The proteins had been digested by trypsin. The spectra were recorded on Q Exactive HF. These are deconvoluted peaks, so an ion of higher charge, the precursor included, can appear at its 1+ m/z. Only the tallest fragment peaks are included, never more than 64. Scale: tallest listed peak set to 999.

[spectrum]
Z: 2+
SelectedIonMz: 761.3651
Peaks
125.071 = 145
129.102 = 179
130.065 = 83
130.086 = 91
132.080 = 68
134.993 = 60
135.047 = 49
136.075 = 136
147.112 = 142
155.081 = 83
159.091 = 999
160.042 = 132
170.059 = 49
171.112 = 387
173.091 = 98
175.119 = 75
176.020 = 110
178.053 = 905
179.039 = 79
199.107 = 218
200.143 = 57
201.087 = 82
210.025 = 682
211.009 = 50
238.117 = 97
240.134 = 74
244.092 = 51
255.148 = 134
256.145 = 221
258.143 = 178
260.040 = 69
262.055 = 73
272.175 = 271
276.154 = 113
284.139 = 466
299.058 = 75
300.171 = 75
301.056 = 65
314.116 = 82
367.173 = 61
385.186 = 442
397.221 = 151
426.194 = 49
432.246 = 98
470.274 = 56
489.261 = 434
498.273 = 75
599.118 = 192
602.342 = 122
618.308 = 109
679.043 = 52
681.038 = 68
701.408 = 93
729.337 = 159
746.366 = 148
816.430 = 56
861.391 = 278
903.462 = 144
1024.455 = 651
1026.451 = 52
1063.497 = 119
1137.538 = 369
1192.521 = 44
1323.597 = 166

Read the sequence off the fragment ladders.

The precursor sits at m/z 761.3651 with charge 2+, so the neutral mass is 1520.716 Da.

y fragments, read from the C-terminus, starting with one water and one proton (19.018):
y1 147.112: +128.094 = K
y2 276.154: +129.042 = E
y 432.246: +156.092 = a gap, perhaps R, or G + V
y 489.261: +57.015 = G
y 618.308: +129.047 = E
y 746.366: +128.058 = Q
y 861.391: +115.025 = D
y 1024.455: +163.064 = Y
y 1137.538: +113.083 = L/I
Remaining mass between the last y ion and MH+: 384.18 = an open gap

b ions read from the N-terminal end; the starting point is a proton (1.007):
b2 199.107: +198.100 = a gap, perhaps P + T
b3 385.186: +186.079 = W
b4 498.273: +113.087 = L/I

Result: {198.100}WLYDQEG{156.092}EK, incomplete where a mass is shown. Leu and Ile weigh the same, so both are written L.

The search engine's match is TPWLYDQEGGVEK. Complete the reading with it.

- TP: calculated 198.100, observed 198.100
- GV: calculated 156.090, observed 156.092
Total: 1520.715 Da calculated, 1520.716 Da from the precursor.

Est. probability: 99%
Assigned peaks:
* 129.102 = y1-H2O
* 130.086 = y1-NH3
* 136.075 = immonium Y
* 147.112 = y1
* 159.091 = immonium W
* 171.112 = a2
* 199.107 = b2
* 244.092 = internal DQ
* 256.145 = internal PW-CO
* 258.143 = y2-H2O
* 272.175 = internal WL-CO
* 276.154 = y2
* 284.139 = internal PW
* 300.171 = internal WL
* 367.173 = b3-H2O
* 385.186 = b3
* 397.221 = internal PWL
* 432.246 = y4
* 470.274 = a4
* 489.261 = y5
* 498.273 = b4
* 618.308 = y6
* 729.337 = y7-NH3
* 746.366 = y7
* 861.391 = y8
* 1024.455 = y9
* 1137.538 = y10